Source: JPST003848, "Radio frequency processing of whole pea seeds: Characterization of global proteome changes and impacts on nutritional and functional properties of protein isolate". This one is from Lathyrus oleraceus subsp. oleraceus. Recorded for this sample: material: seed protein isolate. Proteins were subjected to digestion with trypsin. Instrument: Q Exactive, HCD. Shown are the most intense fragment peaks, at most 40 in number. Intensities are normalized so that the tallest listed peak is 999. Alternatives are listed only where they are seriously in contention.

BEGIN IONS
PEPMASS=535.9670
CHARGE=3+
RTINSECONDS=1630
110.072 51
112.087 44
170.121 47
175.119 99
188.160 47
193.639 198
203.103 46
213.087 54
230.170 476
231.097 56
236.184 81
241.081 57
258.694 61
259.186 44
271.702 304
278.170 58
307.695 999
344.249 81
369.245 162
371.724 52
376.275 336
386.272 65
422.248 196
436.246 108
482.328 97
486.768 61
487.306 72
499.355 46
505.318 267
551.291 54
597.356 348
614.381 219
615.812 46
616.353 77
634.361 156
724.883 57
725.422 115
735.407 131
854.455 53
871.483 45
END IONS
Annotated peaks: 112.087 Imm-R-NH3, 193.639 b1^2+, 203.103 internal ET-CO, 213.087 internal ET-H2O, 230.170 tag ion, 231.097 internal ET, 307.695 b3^2+, 371.724 b4^2+, 376.275 y1, 386.272 b1, 436.246 b5^2+, 482.328 b2-NH3, 486.768 b6^2+, 487.306 y2-H2O, 499.355 b2, 505.318 y2, 551.291 b7^2+, 597.356 b3-NH3, 614.381 b3, 615.812 b8^2+, 616.353 y3-H2O, 634.361 y3, 735.407 y4, 854.455 b5-NH3, 871.483 b5
Possible sequences:
  [+229.1629]-RLDQETEEK[+229.1629] - 99%
Mods: a TMT 6/10/11-plex tag on the N-terminus and a TMT 6/10/11-plex tag on K9 | Chemical formula: C62[13C]8H118N16[15N]2O24 | Monoisotopic mass: 1604.8775 Da | Precursor error: +1.0 ppm | Share of listed intensity explained: 74% | Bonds covered: 8 of 8 | Measured neutral mass: 1604.879 Da